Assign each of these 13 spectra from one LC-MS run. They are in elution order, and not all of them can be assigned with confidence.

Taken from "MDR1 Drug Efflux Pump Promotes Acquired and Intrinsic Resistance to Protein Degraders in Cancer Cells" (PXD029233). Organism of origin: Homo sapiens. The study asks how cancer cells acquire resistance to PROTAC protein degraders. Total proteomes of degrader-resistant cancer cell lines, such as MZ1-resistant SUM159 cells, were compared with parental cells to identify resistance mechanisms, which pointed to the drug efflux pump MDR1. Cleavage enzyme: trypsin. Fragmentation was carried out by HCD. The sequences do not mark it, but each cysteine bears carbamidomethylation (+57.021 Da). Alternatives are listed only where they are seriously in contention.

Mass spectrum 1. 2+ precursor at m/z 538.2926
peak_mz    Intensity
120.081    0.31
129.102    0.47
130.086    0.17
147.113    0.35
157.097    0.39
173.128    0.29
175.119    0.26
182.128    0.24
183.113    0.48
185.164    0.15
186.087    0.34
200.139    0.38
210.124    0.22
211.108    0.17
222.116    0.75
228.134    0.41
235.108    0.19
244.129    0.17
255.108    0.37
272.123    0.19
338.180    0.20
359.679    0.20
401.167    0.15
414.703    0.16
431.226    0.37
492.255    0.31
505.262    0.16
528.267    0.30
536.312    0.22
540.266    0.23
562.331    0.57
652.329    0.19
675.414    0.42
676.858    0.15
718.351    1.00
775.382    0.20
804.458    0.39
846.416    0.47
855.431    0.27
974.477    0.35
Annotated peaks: 147.113 [y1 +K], 562.331 [y5], 675.414 [y6 +L], 804.458 [y7 +E], 272.123 [b3 +N[+0.9840]GV], 401.167 [b4 +E], 129.102 [y1-18], 130.086 [y1-17], 244.129 [a3]
First choice: N[+0.9840]GVELSATRK
Conf.: 0.80
Neutral mass: 1074.571 Da

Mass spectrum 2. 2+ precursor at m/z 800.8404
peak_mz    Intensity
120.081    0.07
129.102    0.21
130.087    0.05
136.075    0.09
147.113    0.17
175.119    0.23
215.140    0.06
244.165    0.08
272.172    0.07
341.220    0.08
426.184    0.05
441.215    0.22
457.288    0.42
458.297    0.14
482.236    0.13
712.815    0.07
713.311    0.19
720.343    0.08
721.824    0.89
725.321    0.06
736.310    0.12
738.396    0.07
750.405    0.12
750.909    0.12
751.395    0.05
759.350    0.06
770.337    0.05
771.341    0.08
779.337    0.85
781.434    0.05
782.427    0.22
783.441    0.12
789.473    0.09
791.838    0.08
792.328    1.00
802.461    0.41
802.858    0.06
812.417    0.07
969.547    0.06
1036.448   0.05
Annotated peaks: 175.119 [y1 +R], 482.236 [y4 +YGS], 725.321 [y6 +NE], 441.215 [y7^2+ +R], 721.824 [y13^2+], 1036.448 [y9-17], 712.815 [y13-18^2+], 713.311 [y13-17^2+], 791.838 [parent-18^2+], 792.328 [parent-17^2+], 120.081 [imm F], 136.075 [imm Y]
First choice: [+43.0058]-DQGGFGDRNEYGSR
Conf.: 0.40
Neutral mass: 1599.666 Da

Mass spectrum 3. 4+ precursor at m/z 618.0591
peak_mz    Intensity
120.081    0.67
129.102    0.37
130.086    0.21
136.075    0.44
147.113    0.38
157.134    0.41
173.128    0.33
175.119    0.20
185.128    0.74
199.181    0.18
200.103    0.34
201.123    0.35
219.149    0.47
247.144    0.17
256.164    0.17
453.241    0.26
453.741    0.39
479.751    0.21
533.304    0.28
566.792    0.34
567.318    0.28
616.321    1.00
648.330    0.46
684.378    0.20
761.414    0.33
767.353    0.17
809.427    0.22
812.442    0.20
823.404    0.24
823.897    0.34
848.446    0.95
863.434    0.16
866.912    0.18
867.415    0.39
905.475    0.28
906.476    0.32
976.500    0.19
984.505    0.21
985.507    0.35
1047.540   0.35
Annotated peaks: 147.113 [y1 +K], 566.792 [y9^2+], 129.102 [y1-18], 130.086 [y1-17], 120.081 [imm F]
First choice: TRTATMLCAASGNPDPEITWFK via the M+2 peak
Conf.: 0.55
Neutral mass: 2468.207 Da (M+2 peak)

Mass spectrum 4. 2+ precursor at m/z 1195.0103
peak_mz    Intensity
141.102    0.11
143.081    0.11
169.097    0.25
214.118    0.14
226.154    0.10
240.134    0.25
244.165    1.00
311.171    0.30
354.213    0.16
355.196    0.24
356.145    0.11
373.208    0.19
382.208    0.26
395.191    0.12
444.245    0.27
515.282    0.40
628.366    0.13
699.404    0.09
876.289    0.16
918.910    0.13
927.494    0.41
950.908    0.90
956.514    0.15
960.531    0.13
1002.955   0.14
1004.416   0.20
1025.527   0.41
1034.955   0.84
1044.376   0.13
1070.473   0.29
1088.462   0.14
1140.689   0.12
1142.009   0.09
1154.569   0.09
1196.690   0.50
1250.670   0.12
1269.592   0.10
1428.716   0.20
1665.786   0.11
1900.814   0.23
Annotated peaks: 244.165 [y2 +PK], 373.208 [y3 +E], 444.245 [y4 +A], 515.282 [y5 +A], 628.366 [y6 +L], 699.404 [y7 +A], 1004.416 [y17^2+], 1088.462 [y19^2+ +PA], 143.081 [b2 +AA], 214.118 [b3 +A], 311.171 [b4 +P], 382.208 [b5 +A], 226.154 [y2-18], 355.196 [y3-18], 354.213 [a5], 240.134 [internal-AAP], 356.145 [internal-PEE], 395.191 [internal-PAPE]
First choice: AAAPAPEEEM[+31.9898]DECEQALAAEPK
Conf.: 0.85
Precursor error: -1.5 ppm
Explained intensity: 43%
Bonds covered: 10 of 21
Neutral mass: 2388.006 Da

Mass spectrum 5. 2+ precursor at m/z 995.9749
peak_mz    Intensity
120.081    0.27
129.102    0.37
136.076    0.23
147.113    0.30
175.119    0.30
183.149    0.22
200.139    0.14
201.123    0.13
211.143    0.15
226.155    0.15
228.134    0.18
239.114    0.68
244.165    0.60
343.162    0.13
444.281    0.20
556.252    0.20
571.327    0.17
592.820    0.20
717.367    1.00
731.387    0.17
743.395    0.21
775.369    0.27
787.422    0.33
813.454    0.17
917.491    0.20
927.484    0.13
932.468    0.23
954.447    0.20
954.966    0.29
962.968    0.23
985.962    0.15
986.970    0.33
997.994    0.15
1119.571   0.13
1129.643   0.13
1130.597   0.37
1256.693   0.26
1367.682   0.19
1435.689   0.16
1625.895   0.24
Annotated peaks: 175.119 [y1 +R], 717.367 [y6], 917.491 [y8 +SI], 1130.597 [y11 +GGV], 1435.689 [y13 +SW[+31.9898]], 239.114 [b2 +HT], 556.252 [b5 +AM[+15.9949]V], 986.970 [parent-18^2+], 120.081 [imm F]
First choice: HTAM[+15.9949]VSW[+31.9898]GGVSIPNSPFR
Conf.: 0.40
Neutral mass: 1989.935 Da

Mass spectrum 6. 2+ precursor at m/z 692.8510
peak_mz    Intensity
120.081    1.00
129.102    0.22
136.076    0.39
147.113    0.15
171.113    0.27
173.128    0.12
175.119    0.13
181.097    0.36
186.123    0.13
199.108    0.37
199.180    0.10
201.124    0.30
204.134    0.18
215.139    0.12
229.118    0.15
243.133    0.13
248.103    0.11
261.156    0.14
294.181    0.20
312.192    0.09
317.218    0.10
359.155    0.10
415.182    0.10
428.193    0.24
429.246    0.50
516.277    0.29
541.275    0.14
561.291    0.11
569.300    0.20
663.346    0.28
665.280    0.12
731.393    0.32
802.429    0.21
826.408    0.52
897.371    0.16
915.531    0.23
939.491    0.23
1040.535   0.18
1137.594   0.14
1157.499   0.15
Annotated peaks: 147.113 [y1 +K], 261.156 [y2 +N], 429.246 [y4 +PA], 516.277 [y5 +S], 663.346 [y6 +F], 826.408 [y7 +Y], 939.491 [y8 +I], 1040.535 [y9 +T], 1137.594 [y10 +P], 569.300 [y10^2+], 248.103 [b2 +[+43.0058]-GF], 129.102 [y1-18], 428.193 [b4-18], 541.275 [b5-18], 171.113 [internal-PT-28], 181.097 [internal-PT-18], 199.108 [internal-PT], 215.139 [internal-TI], 294.181 [internal-PTI-18], 312.192 [internal-PTI], 120.081 [imm F], 136.076 [imm Y]
First choice: [+43.0058]-GFPTIYFSPANK
Conf.: 0.85
Precursor error: +3.7 ppm
Explained intensity: 68%
Bonds covered: 9 of 11
Neutral mass: 1383.687 Da

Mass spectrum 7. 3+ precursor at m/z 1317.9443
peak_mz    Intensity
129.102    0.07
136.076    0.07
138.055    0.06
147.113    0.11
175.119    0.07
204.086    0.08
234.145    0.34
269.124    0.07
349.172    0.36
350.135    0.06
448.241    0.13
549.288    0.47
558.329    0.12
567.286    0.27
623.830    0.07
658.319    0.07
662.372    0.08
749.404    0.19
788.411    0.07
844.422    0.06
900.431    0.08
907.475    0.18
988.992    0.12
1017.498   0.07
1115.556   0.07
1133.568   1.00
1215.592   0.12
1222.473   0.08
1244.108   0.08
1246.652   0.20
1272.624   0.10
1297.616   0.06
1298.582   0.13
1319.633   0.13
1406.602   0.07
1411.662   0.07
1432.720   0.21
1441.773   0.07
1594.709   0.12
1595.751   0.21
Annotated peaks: 147.113 [y1 +K], 1411.662 [y11], 1595.751 [y13 +LA], 1594.709 [y27^2+], 1297.616 [b12], 129.102 [y1-18], 136.076 [imm Y]
First choice: ELSTNAFQAFTSGNYDACLQHLACLQDINKDDYK via the M+1 peak
Conf.: 0.50
Not ruled out: ELSTN[+0.9840]AFQAFTSGNYDACLQHLACLQDINKDDYK (confidence 0.05)
Neutral mass: 3950.811 Da (M+1 peak)

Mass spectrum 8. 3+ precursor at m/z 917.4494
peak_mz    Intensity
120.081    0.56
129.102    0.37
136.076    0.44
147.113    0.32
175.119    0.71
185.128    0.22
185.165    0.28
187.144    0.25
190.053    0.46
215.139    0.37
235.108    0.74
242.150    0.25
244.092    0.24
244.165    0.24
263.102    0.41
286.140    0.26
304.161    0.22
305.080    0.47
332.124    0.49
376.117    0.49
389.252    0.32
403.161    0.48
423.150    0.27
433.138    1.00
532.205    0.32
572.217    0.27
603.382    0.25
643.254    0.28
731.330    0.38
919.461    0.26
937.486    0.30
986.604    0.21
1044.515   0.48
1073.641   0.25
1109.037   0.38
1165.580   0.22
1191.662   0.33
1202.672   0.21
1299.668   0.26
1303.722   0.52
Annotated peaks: 147.113 [y1 +K], 1044.515 [y17^2+], 1109.037 [y18^2+ +E], 1165.580 [y19^2+ +L], 263.102 [b2 +DF], 129.102 [y1-18], 332.124 [b3-18], 403.161 [b4-18], 235.108 [a2], 120.081 [imm F]
First choice: DFSALESQLQDTQELLQEEN[+0.9840]RQK
Conf.: 0.25
Not ruled out: DFSALESQLQDTQELLQEENRQ[+0.9840]K (confidence 0.05); DFSALESQLQDTQELLQ[+0.9840]EENRQK (confidence 0.05); DFSALESQLQ[+0.9840]DTQELLQEENRQK (confidence 0.05)
Neutral mass: 2749.326 Da

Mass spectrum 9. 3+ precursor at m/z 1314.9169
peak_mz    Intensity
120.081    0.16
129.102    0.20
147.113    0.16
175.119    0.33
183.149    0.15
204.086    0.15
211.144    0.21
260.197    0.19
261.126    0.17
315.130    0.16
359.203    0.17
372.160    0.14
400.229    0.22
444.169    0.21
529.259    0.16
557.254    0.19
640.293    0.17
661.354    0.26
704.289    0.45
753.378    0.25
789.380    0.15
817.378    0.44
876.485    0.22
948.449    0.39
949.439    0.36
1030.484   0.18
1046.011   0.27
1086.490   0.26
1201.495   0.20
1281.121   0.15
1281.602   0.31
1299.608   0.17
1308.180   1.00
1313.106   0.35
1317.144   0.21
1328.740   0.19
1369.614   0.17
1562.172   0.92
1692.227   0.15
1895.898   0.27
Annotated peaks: 175.119 [y1 +R], 359.203 [y3 +PS], 1086.490 [y9], 1201.495 [y10 +D], 1895.898 [y16], 948.449 [y16^2+], 1562.172 [y25^2+], 1692.227 [y27^2+ +M[+15.9949]L], 315.130 [b4], 444.169 [b5 +E], 557.254 [b6 +I], 704.289 [b7 +M[+15.9949]], 817.378 [b8 +L], 640.293 [b7-64], 753.378 [b8-64], 529.259 [a6], 789.380 [a8], 183.149 [internal-LP-28], 211.144 [internal-LP], 261.126 [internal-IM[+15.9949]], 120.081 [imm F]
First choice: GAADEIM[+15.9949]LPCEFCEELYPEELLIDHQTSCNPSR via the M+3 peak
Conf.: 0.90
Explained intensity: 53%
Bonds covered: 10 of 32
Neutral mass: 3941.729 Da (M+3 peak)

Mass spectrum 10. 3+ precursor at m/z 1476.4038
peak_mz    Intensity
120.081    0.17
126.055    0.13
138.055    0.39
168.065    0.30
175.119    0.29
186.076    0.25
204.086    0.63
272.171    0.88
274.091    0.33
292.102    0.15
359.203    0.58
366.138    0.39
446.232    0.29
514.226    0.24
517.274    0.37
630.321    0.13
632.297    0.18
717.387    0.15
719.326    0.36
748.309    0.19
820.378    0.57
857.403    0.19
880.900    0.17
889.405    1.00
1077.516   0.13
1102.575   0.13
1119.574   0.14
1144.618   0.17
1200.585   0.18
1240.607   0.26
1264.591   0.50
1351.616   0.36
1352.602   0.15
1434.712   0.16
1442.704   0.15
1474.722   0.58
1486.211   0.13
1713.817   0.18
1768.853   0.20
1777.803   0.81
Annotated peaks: nothing assigned
First choice: unknown
Neutral mass: 4426.190 Da

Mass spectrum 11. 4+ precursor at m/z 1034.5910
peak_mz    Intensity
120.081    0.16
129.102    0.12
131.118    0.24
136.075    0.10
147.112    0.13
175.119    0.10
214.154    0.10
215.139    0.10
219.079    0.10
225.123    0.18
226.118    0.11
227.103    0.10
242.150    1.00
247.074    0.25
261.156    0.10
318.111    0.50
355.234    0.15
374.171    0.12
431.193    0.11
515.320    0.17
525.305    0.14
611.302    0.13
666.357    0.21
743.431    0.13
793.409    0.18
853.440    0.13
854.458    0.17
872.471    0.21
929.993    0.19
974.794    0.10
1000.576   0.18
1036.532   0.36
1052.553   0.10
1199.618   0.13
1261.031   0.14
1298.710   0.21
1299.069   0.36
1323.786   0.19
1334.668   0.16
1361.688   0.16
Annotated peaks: 147.112 [y1 +K], 515.320 [y5], 743.431 [y7 +LD], 1000.576 [y10 +SGL], 1323.786 [y13 +PLL], 242.150 [b2 +LQ], 355.234 [b3 +L], 129.102 [y1-18], 225.123 [b2-17], 214.154 [a2]
First choice: LQLNGNLQLELAQVLAQERPKLPEDPLLSGLLDSPALK via the M+1 peak
Conf.: 0.30
Not ruled out: LQLN[+0.9840]GNLQLELAQVLAQERPKLPEDPLLSGLLDSPALK (confidence 0.25); LQLNGN[+0.9840]LQLELAQVLAQERPKLPEDPLLSGLLDSPALK (confidence 0.05)
Neutral mass: 4134.335 Da (M+1 peak)

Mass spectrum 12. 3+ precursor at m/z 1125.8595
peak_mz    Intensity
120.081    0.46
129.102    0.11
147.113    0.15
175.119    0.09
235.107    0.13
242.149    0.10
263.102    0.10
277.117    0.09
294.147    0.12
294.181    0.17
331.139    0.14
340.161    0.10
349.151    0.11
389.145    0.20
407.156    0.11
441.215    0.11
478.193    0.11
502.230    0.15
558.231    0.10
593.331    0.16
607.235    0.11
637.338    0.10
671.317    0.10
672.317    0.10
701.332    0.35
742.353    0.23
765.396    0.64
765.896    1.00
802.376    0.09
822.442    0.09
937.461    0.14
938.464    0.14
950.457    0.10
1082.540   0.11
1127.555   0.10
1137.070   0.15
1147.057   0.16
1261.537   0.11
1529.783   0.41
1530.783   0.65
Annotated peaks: 147.113 [y1 +K], 294.147 [y2 +M[+15.9949]], 441.215 [y3 +F], 701.332 [y5 +PY], 802.376 [y6 +T], 1261.537 [y10], 349.151 [b3 +[+43.0058]-ASF], 478.193 [b4 +E], 607.235 [b5 +E], 129.102 [y1-18], 637.338 [y5-64], 331.139 [b3-18], 120.081 [imm F]
First choice: [+43.0058]-ASFEEASNQLINHIEQFLDTNETPYFM[+15.9949]K
Conf.: 0.35
Neutral mass: 3374.557 Da

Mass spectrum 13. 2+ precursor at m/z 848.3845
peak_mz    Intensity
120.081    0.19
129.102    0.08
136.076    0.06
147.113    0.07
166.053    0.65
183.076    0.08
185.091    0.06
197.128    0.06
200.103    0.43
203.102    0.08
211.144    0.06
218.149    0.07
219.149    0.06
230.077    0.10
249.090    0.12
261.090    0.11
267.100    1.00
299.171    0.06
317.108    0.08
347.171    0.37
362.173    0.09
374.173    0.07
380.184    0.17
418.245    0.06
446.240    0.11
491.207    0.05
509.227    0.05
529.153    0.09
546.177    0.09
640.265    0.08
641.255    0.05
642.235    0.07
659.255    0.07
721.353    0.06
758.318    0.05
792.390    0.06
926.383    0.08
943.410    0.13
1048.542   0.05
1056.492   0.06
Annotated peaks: 166.053 [y1 +M[+15.9949]], 267.100 [y2 +T], 380.184 [y3 +L], 509.227 [y4 +E], 640.265 [y5 +M], 230.077 [b2 +NN[+0.9840]], 317.108 [b3 +S], 546.177 [b5 +ND], 659.255 [b6 +I], 943.410 [b9 +VNA], 1056.492 [b10 +I], 203.102 [y2-64], 249.090 [y2-18], 362.173 [y3-18], 529.153 [b5-17], 641.255 [b6-18], 642.235 [b6-17], 926.383 [b9-17], 261.090 [internal-ME], 299.171 [internal-NAI], 374.173 [internal-IME]
First choice: NN[+0.9840]SNDIVNAIMELTM[+15.9949]
Conf.: 0.70
Not ruled out: N[+0.9840]NSNDIVNAIMELTM[+15.9949] (confidence 0.25)
Neutral mass: 1694.754 Da